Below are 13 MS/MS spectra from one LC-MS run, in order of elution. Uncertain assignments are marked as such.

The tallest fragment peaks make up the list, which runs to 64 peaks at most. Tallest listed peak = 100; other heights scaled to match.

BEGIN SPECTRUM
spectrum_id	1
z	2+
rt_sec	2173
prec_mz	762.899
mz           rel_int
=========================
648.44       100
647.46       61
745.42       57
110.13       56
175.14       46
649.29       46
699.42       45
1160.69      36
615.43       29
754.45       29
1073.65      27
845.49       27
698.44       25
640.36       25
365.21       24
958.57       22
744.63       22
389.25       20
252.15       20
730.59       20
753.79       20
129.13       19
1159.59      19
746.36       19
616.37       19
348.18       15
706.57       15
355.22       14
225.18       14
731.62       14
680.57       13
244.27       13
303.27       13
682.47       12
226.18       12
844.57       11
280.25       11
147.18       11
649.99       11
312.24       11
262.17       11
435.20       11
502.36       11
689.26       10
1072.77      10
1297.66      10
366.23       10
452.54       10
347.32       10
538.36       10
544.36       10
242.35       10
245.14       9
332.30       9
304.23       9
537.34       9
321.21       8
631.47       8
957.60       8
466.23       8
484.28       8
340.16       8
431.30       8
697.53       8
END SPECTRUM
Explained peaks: 175.14 is y_1+ +R, 303.27 is y_2+ +K, 544.36 is y_4+ +QI, 615.43 is y_5+ +A, 730.59 is y_6+ +D, 845.49 is y_7+ +N[Deamidated], 958.57 is y_8+ +I, 1073.65 is y_9+ +D, 537.34 is y_9++, 1160.69 is y_10+ +S, 1297.66 is y_11+ +H, 706.57 is y_12++ +N, 365.21 is b_3+ +INH, 697.53 is y_12-H2O++, 348.18 is b_3-NH3+, 435.20 is b_4-NH3+, 753.79 is parent-H2O++, 110.13 is imm H
Best hit: INHSDIN[Deamidated]DAQIKR
Match probability: 0.75
Other contenders: INHSDINDAQIKR at M+1 (prob. 0.10); INHSDINDAQ[Deamidated]IKR (prob. 0.05)
Precursor neutral mass: 1523.783 Da

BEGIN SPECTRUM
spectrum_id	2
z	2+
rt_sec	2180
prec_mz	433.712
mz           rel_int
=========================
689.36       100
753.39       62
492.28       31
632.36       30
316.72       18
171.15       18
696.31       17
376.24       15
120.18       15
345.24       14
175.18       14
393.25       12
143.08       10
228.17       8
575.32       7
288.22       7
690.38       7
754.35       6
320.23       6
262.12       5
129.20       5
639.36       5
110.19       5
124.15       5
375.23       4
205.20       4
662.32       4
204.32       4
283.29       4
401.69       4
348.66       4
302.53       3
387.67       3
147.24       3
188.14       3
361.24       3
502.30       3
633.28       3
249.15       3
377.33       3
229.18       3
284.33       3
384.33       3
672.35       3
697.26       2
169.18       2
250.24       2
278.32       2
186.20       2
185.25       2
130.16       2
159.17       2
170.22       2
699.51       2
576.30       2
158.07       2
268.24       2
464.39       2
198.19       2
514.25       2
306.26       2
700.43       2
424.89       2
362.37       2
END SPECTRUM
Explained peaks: 175.18 is y_1+ +R, 393.25 is y_2+ +W[Dioxidation], 492.28 is y_3+ +V, 639.36 is y_4+ +M[Oxidation], 696.31 is y_5+ +G, 753.39 is y_6+ +G, 171.15 is b_2+ +LG, 228.17 is b_3+ +G, 376.24 is y_2-NH3+, 143.08 is a_2+, 697.26 is y_5+ iso1, 754.35 is y_6+ iso1
Best hit: LGGM[Oxidation]VW[Dioxidation]R
Match probability: 0.90
Other contenders: nothing close
Formula: C37H59N11O11S; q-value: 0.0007; Precursor neutral mass: 865.409 Da

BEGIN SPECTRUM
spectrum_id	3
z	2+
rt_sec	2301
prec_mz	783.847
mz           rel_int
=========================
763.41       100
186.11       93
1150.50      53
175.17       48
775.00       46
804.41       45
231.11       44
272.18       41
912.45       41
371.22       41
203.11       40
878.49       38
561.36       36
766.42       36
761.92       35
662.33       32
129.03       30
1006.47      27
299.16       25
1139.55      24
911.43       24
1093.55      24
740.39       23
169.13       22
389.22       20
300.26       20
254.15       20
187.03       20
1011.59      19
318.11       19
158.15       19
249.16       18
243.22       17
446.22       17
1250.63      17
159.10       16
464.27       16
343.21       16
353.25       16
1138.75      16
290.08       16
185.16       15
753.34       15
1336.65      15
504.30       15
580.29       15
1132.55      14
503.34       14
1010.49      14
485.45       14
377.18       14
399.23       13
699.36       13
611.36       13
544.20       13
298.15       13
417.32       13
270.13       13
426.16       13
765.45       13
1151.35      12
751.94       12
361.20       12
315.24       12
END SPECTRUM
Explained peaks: 175.17 is y_1+ +R, 504.30 is y_4+ +PMT, 561.36 is y_5+ +G, 662.33 is y_6+ +T, 763.41 is y_7+ +T, 878.49 is y_8+ +D, 1093.55 is y_10+ +SQ, 1150.50 is y_11+ +G, 249.16 is b_2+ +M[Oxidation]T, 318.11 is b_3+ +S[Dehydrated], 417.32 is b_4+ +V, 804.41 is b_8+, 158.15 is y_1-NH3+, 231.11 is b_2-H2O+, 399.23 is b_4-H2O+, 290.08 is a_3+, 446.22 is a_5+, 389.22 is a_4+ or y_3-H2O+, 1006.47 is y_9+ or b_10+, 1132.55 is y_11-H2O+ or a_12+, 775.00 is parent-H2O++, 1151.35 is y_11+ iso1
Best hit: M[Oxidation]TS[Dehydrated]VGSQDTTGPMTR
Match probability: 0.55
Other contenders: M[Oxidation]T[Dehydrated]SVGSQDTTGPMTR (prob. 0.35)
Precursor neutral mass: 1565.679 Da

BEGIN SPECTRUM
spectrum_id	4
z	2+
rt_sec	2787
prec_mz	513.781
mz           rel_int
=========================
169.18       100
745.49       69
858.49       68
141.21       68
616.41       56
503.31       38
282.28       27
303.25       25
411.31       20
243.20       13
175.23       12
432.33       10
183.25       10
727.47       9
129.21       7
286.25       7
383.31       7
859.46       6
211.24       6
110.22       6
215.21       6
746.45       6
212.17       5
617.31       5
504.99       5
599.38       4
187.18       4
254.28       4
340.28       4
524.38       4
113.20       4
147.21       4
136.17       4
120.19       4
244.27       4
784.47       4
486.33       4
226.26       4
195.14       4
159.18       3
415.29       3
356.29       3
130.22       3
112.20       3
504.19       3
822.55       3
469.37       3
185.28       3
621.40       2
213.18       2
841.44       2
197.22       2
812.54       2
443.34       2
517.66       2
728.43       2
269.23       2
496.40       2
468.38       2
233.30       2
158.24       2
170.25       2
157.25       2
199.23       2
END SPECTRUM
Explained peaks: 175.23 is y_1+ +R, 303.25 is y_2+ +Q, 432.33 is y_3+ +E, 503.31 is y_4+ +A, 616.41 is y_5+ +L, 745.49 is y_6+ +E, 858.49 is y_7+ +L, 169.18 is b_2+ +[Delta:H(2)C(2)]-AA, 282.28 is b_3+ +L, 411.31 is b_4+ +E, 524.38 is b_5+ +L, 157.25 is y_1-H2O+, 158.24 is y_1-NH3+, 286.25 is y_2-NH3+, 415.29 is y_3-NH3+, 486.33 is y_4-NH3+, 243.20 is y_4-H2O++, 599.38 is y_5-NH3+, 727.47 is y_6-H2O+, 141.21 is a_2+, 254.28 is a_3+, 383.31 is a_4+, 496.40 is a_5+, 504.19 is y_4+ iso1, 617.31 is y_5+ iso1, 746.45 is y_6+ iso1, 859.46 is y_7+ iso1
Best hit: [Delta:H(2)C(2)]-AALELAEQR
Match probability: 0.85
Other contenders: nothing close
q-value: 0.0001; Precursor neutral mass: 1025.547 Da

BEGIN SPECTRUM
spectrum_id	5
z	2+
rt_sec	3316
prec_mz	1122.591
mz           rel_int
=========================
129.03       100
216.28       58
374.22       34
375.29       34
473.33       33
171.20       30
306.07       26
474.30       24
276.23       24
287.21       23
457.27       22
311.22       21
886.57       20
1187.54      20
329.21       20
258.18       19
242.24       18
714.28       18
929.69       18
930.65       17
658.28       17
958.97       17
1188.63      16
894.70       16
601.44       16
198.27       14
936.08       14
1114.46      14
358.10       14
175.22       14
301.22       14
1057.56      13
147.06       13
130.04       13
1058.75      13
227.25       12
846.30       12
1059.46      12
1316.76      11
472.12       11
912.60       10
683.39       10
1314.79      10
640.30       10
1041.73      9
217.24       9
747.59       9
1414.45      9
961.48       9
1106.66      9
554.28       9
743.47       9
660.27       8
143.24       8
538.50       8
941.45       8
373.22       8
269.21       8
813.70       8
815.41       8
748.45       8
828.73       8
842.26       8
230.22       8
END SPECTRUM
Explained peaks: 147.06 is y_1+ +K, 276.23 is y_2+ +E, 375.29 is y_3+ +V, 474.30 is y_4+ +V, 660.27 is y_6+ +AD, 747.59 is y_7+ +S, 961.48 is y_9+ +DV, 1187.54 is y_11+ +PE, 894.70 is y_16++, 171.20 is b_2+ +VA, 242.24 is b_3+ +A, 329.21 is b_4+ +S, 554.28 is b_6+ +KP, 683.39 is b_7+ +E, 929.69 is b_9+ +FV, 1057.56 is b_10+ +K, 828.73 is b_16++, 129.03 is y_1-H2O+, 258.18 is y_2-H2O+, 311.22 is b_4-H2O+, 912.60 is b_9-NH3+, 143.24 is a_2+, 301.22 is a_4+, 457.27 is b_5+ or y_4-NH3+, 1188.63 is y_11+ iso1
Best hit: VAASKPEFVKPEDVSADVVEK
Match probability: 0.99
Other contenders: nothing close
Formula: C100H162N24O34; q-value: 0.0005; Precursor neutral mass: 2243.167 Da; Cleavage: one end was not made by the enzyme

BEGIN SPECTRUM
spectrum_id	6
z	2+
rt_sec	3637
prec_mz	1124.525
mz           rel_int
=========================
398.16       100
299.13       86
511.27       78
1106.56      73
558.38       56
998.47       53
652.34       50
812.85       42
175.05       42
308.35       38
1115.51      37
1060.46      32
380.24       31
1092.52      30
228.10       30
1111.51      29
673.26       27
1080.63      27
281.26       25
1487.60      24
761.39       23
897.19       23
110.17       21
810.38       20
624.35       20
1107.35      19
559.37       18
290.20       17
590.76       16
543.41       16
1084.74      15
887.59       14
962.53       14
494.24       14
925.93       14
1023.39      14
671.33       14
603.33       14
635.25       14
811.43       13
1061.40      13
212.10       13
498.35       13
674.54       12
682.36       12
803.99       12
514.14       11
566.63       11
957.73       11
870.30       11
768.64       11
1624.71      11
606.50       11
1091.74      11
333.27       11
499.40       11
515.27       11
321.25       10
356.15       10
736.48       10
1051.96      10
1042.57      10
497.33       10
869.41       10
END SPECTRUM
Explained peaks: 175.05 is y_1+ +R, 498.35 is y_3+ +C[Carbamidomethyl]Y, 652.34 is y_5+ +PG, 810.38 is y_7+ +GT, 998.47 is y_9+ +TS, 1111.51 is y_10+ +I, 1487.60 is y_13+ +SC[Carbamidomethyl]E, 1624.71 is y_14+ +H, 812.85 is y_14++, 869.41 is y_15++ +L, 925.93 is y_16++ +L, 228.10 is b_2+ +[Acetyl]-AN, 299.13 is b_3+ +A, 398.16 is b_4+ +V, 511.27 is b_5+ +L, 624.35 is b_6+ +L, 761.39 is b_7+ +H, 635.25 is y_5-NH3+, 803.99 is y_14-H2O++, 281.26 is b_3-H2O+, 380.24 is b_4-H2O+, 494.24 is b_5-NH3+, 1115.51 is parent-H2O++, 110.17 is imm H, 811.43 is y_7+ iso1
Best hit: [Acetyl]-ANAVLLHSC[Carbamidomethyl]EITSGTPGC[Carbamidomethyl]YR
Match probability: 0.85
Other contenders: nothing close
Formula: C94H150N28O32S2; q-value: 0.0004; Precursor neutral mass: 2247.035 Da

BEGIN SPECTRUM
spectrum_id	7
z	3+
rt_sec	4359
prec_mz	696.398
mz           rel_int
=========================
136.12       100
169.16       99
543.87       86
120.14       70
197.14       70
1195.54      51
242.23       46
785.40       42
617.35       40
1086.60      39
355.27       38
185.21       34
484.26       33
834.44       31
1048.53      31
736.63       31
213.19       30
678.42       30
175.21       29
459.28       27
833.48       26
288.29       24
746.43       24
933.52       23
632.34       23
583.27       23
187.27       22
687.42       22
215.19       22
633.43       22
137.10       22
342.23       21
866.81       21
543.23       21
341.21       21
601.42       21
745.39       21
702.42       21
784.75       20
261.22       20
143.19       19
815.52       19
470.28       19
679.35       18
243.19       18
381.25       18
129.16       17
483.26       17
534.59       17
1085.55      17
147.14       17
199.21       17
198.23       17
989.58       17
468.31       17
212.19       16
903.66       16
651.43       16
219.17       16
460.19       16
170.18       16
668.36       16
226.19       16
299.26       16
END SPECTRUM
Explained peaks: 147.14 is y_1+ +K, 601.42 is y_7+, 702.42 is y_8+ +T, 815.52 is y_9+ +L, 668.36 is y_14++, 736.63 is y_15++ +H, 785.40 is y_16++ +P, 866.81 is y_17++ +Y, 143.19 is b_2+ +AA, 242.23 is b_3+ +V, 355.27 is b_4+ +L, 129.16 is y_1-H2O+, 342.23 is y_4-H2O+, 583.27 is y_7-H2O+ or y_12++, 136.12 is imm Y
Best hit: AAVLYPHGLHVLLTGPSGVGK at M+1
Match probability: 0.99
Other contenders: nothing close
Formula: C97H156N26O25; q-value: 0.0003; Precursor neutral mass: 2086.172 Da (M+1 peak)

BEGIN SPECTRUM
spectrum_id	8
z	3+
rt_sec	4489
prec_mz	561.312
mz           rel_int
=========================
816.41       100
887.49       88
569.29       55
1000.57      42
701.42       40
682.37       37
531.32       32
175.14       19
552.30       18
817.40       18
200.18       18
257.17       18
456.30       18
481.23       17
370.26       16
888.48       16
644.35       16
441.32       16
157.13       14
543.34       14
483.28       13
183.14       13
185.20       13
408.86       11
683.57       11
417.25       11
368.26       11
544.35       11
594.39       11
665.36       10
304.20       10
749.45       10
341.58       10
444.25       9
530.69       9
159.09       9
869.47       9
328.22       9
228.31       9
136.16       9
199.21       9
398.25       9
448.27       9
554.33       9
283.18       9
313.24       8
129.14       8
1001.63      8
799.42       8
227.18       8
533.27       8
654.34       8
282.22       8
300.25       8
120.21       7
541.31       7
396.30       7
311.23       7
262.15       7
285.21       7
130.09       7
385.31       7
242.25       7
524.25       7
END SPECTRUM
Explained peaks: 175.14 is y_1+ +R, 304.20 is y_2+ +E, 417.25 is y_3+ +L, 531.32 is y_4+ +N, 644.35 is y_5+ +L, 701.42 is y_6+ +G, 816.41 is y_7+ +N[Deamidated], 408.86 is y_7++, 887.49 is y_8+ +A, 444.25 is y_8++, 1000.57 is y_9+ +L, 200.18 is b_2+ +AQ, 257.17 is b_3+ +G, 328.22 is b_4+ +A, 456.30 is b_5+ +Q, 569.29 is b_6+ +L, 285.21 is b_6++, 682.37 is b_7+ +I, 398.25 is b_8++ +L, 157.13 is y_1-H2O+, 799.42 is y_7-NH3+, 869.47 is y_8-H2O+, 183.14 is b_2-NH3+, 311.23 is b_4-NH3+, 552.30 is b_6-NH3+, 665.36 is b_7-NH3+, 300.25 is a_4+, 541.31 is a_6+, 654.34 is a_7+, 817.40 is y_7+ iso1, 888.48 is y_8+ iso1, 1001.63 is y_9+ iso1
Best hit: AQGAQLILAN[Deamidated]GLNLER
Match probability: 0.90
Other contenders: nothing close
Formula: C72H124N22O24; Precursor neutral mass: 1680.914 Da

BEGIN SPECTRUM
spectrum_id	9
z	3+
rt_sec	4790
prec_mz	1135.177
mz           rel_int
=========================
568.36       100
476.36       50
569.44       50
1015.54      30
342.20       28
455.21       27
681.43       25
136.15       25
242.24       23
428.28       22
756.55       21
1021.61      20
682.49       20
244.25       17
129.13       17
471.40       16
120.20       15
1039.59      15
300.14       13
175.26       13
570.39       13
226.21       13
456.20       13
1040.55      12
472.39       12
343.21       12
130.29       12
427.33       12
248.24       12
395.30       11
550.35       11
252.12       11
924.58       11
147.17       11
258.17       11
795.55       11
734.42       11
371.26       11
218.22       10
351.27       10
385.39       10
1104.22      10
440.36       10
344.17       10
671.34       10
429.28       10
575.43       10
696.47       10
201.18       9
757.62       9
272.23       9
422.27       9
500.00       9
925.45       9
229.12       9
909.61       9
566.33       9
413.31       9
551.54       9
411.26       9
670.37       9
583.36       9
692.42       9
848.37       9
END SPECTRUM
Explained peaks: 147.17 is y_1+ +K, 248.24 is y_2+ +T, 395.30 is y_3+ +F, 756.55 is y_6+ +PYT, 568.36 is y_9++ +DYT, 428.28 is b_4+, 575.43 is b_5+ +F, 413.31 is b_7++ +SY, 924.58 is b_8+ +V, 1039.59 is b_9+ +D, 670.37 is b_12++ +GNE, 411.26 is b_4-NH3+, 1021.61 is b_9-H2O+, 129.13 is a_1+ or y_1-H2O+, 120.20 is imm F, 136.15 is imm Y, 757.62 is y_6+ iso1, 1040.55 is b_9+ iso1
Best hit: RGVDFSYVDGNEYVFM[Oxidation]DKEDYTPYTFTK at M+1
Match probability: 0.90
Other contenders: nothing close
Formula: C155H216N34O51S; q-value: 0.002; Precursor neutral mass: 3402.509 Da (M+1 peak)

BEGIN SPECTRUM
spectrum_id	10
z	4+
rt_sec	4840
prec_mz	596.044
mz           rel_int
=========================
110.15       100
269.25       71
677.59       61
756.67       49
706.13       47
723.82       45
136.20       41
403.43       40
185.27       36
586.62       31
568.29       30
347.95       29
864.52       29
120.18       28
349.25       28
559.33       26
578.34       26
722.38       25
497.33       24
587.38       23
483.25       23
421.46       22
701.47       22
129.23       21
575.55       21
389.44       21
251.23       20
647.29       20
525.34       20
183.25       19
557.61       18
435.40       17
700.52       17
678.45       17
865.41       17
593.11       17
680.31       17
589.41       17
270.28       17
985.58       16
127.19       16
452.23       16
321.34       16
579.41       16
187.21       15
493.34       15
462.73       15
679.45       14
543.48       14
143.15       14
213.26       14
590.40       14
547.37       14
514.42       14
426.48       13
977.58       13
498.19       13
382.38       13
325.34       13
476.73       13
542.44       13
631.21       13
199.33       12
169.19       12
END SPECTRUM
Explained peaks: 269.25 is y_2+ +HL, 382.38 is y_3+ +I, 701.47 is y_6+ +DGF, 864.52 is y_7+ +Y, 977.58 is y_8+ +I, 677.59 is y_12++, 706.13 is y_13++ +G, 756.67 is y_14++ +T, 723.82 is y_19+++, 349.25 is b_4+, 559.33 is b_6+ +PL, 722.38 is b_7+ +Y, 435.40 is b_8++ +M[Oxidation], 514.42 is b_10++ +TG, 251.23 is y_2-H2O+, 589.41 is b_12-H2O++, 127.19 is a_2+, 110.15 is imm H, 120.18 is imm F, 136.20 is imm Y, 865.41 is y_7+ iso1
Best hit: GPGHPLYM[Oxidation]TGPAAHIYDGFIHL at M+1
Match probability: 0.99
Other contenders: nothing close
Formula: C111H158N28O29S; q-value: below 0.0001; Precursor neutral mass: 2380.147 Da (M+1 peak)

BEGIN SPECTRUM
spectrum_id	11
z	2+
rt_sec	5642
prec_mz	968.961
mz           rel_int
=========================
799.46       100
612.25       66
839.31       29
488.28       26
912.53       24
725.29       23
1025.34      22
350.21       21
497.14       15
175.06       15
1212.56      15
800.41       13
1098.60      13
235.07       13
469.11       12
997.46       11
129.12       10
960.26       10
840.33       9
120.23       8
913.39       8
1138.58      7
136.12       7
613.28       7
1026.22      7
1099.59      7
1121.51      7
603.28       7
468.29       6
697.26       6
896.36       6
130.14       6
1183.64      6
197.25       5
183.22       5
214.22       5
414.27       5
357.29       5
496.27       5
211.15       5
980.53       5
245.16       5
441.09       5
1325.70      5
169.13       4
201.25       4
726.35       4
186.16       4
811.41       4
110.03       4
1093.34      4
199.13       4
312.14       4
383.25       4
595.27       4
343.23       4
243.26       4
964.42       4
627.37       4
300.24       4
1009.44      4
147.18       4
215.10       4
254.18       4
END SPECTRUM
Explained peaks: 175.06 is y_1+ +R, 488.28 is y_4+ +AIE, 603.28 is y_5+ +D, 799.46 is y_7+ +PV, 912.53 is y_8+ +I, 1098.60 is y_9+ +W, 1212.56 is y_10+ +N, 1325.70 is y_11+ +L, 235.07 is b_2+ +HD[Dehydrated], 350.21 is b_3+ +D, 497.14 is b_4+ +F, 612.25 is b_5+ +D, 725.29 is b_6+ +L, 839.31 is b_7+ +N, 1025.34 is b_8+ +W, 1138.58 is b_9+ +I, 1121.51 is b_9-NH3+, 469.11 is a_4+, 697.26 is a_6+, 811.41 is a_7+, 997.46 is a_8+, 960.26 is parent-H2O++, 120.23 is imm F, 613.28 is b_5+ iso1, 726.35 is b_6+ iso1, 800.41 is y_7+ iso1, 840.33 is b_7+ iso1, 913.39 is y_8+ iso1, 1026.22 is b_8+ iso1, 1099.59 is y_9+ iso1
Best hit: HD[Dehydrated]DFDLNWIPVDAIER
Match probability: 0.75
Other contenders: HDD[Dehydrated]FDLNWIPVDAIER (prob. 0.10)
Precursor neutral mass: 1935.907 Da

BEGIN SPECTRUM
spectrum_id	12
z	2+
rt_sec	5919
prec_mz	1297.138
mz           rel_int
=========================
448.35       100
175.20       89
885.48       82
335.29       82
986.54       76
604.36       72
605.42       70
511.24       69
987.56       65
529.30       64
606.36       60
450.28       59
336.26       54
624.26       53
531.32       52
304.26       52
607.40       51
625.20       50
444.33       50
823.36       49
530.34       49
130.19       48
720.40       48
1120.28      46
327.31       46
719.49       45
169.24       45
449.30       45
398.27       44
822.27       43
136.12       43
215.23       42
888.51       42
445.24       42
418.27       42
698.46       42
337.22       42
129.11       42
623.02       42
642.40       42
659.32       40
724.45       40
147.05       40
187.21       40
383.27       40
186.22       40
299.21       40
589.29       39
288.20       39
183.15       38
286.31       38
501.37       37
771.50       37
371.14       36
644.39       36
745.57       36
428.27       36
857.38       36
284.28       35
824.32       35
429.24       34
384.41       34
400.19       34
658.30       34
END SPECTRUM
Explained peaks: 175.20 is y_1+ +R, 304.26 is y_2+ +E, 418.27 is y_3+ +N, 531.32 is y_4+ +L, 659.32 is y_5+ +Q, 885.48 is y_7+ +PE, 986.54 is y_8+ +T, 215.23 is b_2+ +TL, 400.19 is b_4+ +NA, 529.30 is b_5+ +E, 642.40 is b_6+ +I, 888.51 is b_8+ +VF, 383.27 is b_4-NH3+, 511.24 is b_5-H2O+, 724.45 is b_7-NH3+, 187.21 is a_2+
Best hit: TLNAEIVFVMSQGTDTPEQLNER at M+1
Match probability: 0.99
Other contenders: nothing close
Formula: C110H178N30O40S; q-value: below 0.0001; Precursor neutral mass: 2592.261 Da (M+1 peak)

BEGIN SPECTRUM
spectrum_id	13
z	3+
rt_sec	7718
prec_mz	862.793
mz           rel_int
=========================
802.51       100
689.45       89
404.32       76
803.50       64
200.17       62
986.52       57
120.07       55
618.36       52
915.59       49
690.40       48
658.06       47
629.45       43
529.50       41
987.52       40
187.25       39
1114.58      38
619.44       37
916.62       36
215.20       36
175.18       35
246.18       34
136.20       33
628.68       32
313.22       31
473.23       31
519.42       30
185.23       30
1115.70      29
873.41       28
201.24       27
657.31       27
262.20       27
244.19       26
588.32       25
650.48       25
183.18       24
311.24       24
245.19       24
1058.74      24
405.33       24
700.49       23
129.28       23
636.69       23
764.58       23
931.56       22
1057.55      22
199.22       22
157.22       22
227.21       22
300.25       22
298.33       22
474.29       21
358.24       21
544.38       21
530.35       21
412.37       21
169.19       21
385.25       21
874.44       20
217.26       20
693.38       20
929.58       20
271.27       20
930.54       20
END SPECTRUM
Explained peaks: 175.18 is y_1+ +R, 246.18 is y_2+ +A, 404.32 is y_4+ +GT, 519.42 is y_5+ +D, 618.36 is y_6+ +V, 689.45 is y_7+ +A, 802.51 is y_8+ +I, 915.59 is y_9+ +I, 986.52 is y_10+ +A, 1057.55 is y_11+ +A, 529.50 is y_11++, 1114.58 is y_12+ +G, 657.31 is y_14++ +QA, 215.20 is b_2+ +IT, 700.49 is b_13++, 764.58 is b_15++ +AG, 187.25 is a_2+, 544.38 is a_5+ or b_10++, 120.07 is imm F, 405.33 is y_4+ iso1, 690.40 is y_7+ iso1, 803.50 is y_8+ iso1, 916.62 is y_9+ iso1, 987.52 is y_10+ iso1, 1115.70 is y_12+ iso1
Best hit: ITPFLDDVDALAQAGAAIIAVDGTAR at M+2
Match probability: 0.99
Other contenders: nothing close
Formula: C114H186N30O38; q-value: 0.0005; Precursor neutral mass: 2585.357 Da (M+2 peak)

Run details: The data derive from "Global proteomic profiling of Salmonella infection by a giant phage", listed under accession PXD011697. Cells pelleted, boiled in SDS buffer, separated on 12% SDS-PAGE, each lane cut into six slices, reduced (TCEP), alkylated (iodoacetamide), trypsin digested in gel; HPLC-ESI-MS/MS on Orbitrap Fusion Lumos. Recorded for this sample: organism: Salmonella enterica serovar Typhimurium; material: cells; medium: M9CA medium with glucose. Protease for the digest: trypsin. Source instrument: Orbitrap Fusion Lumos. Fragments were measured at unit resolution, so match them within 0.5 m/z.